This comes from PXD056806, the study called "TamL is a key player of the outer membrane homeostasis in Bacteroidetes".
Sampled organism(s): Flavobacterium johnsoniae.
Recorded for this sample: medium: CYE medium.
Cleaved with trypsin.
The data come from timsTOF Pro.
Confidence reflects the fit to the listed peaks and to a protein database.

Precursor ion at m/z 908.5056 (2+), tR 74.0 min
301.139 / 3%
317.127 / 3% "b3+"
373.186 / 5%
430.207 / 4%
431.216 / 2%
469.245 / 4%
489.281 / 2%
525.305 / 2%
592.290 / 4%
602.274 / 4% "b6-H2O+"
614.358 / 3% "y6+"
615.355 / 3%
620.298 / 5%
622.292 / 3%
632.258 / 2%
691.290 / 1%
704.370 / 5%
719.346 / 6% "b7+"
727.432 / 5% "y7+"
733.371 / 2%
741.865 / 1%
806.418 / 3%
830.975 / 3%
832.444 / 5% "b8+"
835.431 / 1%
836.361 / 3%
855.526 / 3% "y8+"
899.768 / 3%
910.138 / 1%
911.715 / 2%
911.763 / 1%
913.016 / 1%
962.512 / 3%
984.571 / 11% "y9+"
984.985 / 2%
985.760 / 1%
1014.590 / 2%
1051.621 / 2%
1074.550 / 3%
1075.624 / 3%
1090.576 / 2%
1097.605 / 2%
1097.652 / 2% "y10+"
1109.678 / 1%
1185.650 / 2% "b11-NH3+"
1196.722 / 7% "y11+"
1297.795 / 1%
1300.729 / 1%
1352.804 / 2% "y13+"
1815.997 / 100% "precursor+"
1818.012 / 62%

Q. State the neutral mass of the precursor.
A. Take the m/z, subtract 1.00728, multiply what remains by 2, and you get 1814.997 Da.

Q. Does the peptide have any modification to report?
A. Yes; carbamidomethylation on C3.

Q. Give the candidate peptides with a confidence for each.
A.
* VGC[Carbamidomethyl]FGVVLEKIPADLAK - 0.99

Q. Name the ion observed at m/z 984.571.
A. The ion y9+ gives the peak at m/z 984.571; it corresponds to the last 9 residues (EKIPADLAK), charge 1+.